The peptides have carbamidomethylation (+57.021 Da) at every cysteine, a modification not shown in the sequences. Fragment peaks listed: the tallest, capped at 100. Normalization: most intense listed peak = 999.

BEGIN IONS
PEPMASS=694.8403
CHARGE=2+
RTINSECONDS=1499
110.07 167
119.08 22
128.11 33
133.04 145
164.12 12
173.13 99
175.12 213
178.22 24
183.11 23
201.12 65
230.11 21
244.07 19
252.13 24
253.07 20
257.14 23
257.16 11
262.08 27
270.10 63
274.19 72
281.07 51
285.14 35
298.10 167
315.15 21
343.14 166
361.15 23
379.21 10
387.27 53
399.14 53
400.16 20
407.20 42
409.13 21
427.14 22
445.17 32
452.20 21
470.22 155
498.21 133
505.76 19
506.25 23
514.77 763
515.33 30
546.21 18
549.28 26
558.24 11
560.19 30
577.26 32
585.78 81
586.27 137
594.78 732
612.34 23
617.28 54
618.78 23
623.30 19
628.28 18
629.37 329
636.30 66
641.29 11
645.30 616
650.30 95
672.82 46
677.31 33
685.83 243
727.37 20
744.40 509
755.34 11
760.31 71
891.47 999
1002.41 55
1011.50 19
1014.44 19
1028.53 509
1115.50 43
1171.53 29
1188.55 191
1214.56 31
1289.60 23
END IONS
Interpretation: VTCHFDNQLVR - 0.99
Modifications: only the fixed ones; Elemental formula: C59H93N19O18S; Monoisotopic mass: 1387.6667 Da; Explained intensity: 83%; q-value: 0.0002; Order taken from the database: none
Marked peaks: 175.12 [y1] | 274.19 [y2] | 387.27 [y3] | 515.33 [y4] | 629.37 [y5] | 744.40 [y6] | 891.47 [y7] | 1028.53 [y8] | 514.77 [y8²⁺] | 1188.55 [y9] | 594.78 [y9²⁺] | 1289.60 [y10] | 201.12 [b2] | 361.15 [b3] | 498.21 [b4] | 760.31 [b6] | 1002.41 [b8] | 1115.50 [b9] | 1214.56 [b10] | 257.16 [y2-NH3] | 612.34 [y5-NH3] | 727.37 [y6-NH3] | 1011.50 [y8-NH3] | 505.76 [y8-H2O²⁺] | 506.25 [y8-NH3²⁺] | 1171.53 [y9-NH3] | 585.78 [y9-H2O²⁺] | 586.27 [y9-NH3²⁺] | 636.30 [y10-H2O²⁺] | 183.11 [b2-H2O] | 343.14 [b3-H2O] | 173.13 [a2] | 470.22 [a4] | 685.83 [p-H2O²⁺] | 244.07 [internal TC-H2O] | 257.14 [internal HF-CO] | 262.08 [internal TC] | 270.10 [internal CH-CO] | 285.14 [internal HF] | 298.10 [internal CH] | 399.14 [internal TCH] | 400.16 [internal HFD] | 445.17 [internal CHF] | 546.21 [internal TCHF] | 560.19 [internal CHFD] | 110.07 [H immonium] | 133.04 [C(cam) immonium]

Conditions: Conditions of this sample: run type: standard; material: synthetic tryptic peptide pool. How were the spectra acquired? On Orbitrap Fusion ETD, using HCD. These are synthetic peptides, not a digest.